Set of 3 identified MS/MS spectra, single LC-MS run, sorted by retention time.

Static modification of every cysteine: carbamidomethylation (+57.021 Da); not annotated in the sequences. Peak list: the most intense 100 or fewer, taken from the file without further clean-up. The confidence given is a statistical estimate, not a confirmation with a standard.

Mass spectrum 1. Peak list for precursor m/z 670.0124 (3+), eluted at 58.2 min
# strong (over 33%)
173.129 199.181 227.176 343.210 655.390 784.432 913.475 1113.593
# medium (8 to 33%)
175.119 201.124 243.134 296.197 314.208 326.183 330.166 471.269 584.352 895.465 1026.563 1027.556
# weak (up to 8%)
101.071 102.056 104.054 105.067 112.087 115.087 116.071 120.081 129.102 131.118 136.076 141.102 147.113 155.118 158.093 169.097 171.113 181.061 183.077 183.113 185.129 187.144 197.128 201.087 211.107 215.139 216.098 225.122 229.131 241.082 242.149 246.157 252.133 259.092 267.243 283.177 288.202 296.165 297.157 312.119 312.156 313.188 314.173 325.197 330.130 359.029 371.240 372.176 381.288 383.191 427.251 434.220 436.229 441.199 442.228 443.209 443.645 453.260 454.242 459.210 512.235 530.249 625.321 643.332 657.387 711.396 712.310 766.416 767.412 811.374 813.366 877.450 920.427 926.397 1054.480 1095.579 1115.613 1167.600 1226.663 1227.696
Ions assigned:
175.119 y_1 +R
434.220 y_3 +QM
712.310 y_5 +YD
811.374 y_6 +V
926.397 y_7 +D
227.176 b_2 +IL
314.208 b_3 +S
158.093 y_1-NH3
296.197 b_3-H2O
199.181 a_2
101.071 imm(Q)
104.054 imm(M)
112.087 imm(R-NH3)
136.076 imm(Y)
Proposed peptides:
#1 ILSQNDGLIKDVYDQMR: 99%
Molecular formula: C86H142N24O29S; Monoisotopic mass: 2007.0095 Da; Neutral mass: 2007.015 Da; Stretches of unproven order: Q4-K10, Y13-D14, Q15-M16
Apparently also in the isolation window: LLSLEEALQPAR, charge 2, m/z 670.38; its peaks: y_2 246.157, y_3 343.210, y_4 471.269, y_5 584.352, y_6 655.390, y_7 784.432, y_8 913.475, y_9 1026.563, y_10 1113.593

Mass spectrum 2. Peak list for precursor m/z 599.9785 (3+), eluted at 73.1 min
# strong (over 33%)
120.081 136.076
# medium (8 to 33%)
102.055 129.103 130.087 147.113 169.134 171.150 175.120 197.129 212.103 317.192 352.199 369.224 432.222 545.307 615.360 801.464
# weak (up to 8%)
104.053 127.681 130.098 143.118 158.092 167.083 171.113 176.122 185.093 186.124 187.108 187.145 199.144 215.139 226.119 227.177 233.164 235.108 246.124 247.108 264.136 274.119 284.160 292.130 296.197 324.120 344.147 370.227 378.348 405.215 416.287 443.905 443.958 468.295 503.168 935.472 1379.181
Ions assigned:
175.120 y_1 +R
317.192 y_3 +AA
432.222 y_4 +D
545.307 y_5 +L
292.130 b_2 +QY
405.215 b_3 +L
158.092 y_1-NH3
274.119 b_2-H2O
264.136 a_2
187.145 internal IT-CO
197.129 internal IT-H2O
212.103 internal PN
215.139 internal IT
227.177 internal LI
102.055 imm(E)
120.081 imm(F)
136.076 imm(Y)
176.122 y_1 M+1
Proposed peptides:
#1 QYLITFPNEFLDAAR: 99%
Molecular formula: C84H124N20O24; Monoisotopic mass: 1796.9097 Da; Neutral mass: 1796.914 Da; Stretches of unproven order: Q1-Y2, I4-F10

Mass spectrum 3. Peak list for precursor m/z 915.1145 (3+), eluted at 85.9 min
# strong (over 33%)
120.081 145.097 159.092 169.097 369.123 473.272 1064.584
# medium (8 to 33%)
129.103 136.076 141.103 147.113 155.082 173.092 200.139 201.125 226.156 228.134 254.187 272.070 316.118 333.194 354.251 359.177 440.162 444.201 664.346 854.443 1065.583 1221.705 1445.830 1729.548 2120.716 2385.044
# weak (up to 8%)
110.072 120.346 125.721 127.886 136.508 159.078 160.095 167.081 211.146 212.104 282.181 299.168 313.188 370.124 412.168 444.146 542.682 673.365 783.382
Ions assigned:
854.443 y_8
1064.584 y_10 +PI
1445.830 y_14
272.070 b_2 +[-17.0265]-QC
369.123 b_3 +P
440.162 b_4 +A
412.168 a_4
282.181 internal PAI
120.081 imm(F)
159.092 imm(W)
160.095 imm(W) M+1
370.124 b_3 M+1
1065.583 y_10 M+1
Proposed peptides:
#1 [-17.0265]-QCPAIADEWEDPKGVPISAFLFGGR: 90%
Molecular formula: C125H183N31O37S; Monoisotopic mass: 2742.3112 Da; Neutral mass: 2742.322 Da; Stretches of unproven order: Q1-C2, I5-D11, P12-V15, P16-I17, S18-R25

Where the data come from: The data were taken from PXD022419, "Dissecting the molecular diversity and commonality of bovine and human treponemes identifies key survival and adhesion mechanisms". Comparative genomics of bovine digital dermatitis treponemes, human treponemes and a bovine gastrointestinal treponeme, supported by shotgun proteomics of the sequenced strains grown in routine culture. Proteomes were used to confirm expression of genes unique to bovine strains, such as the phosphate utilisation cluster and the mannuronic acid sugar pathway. The sample: material: cell pellet. Digestion protease: trypsin. Run on Q Exactive.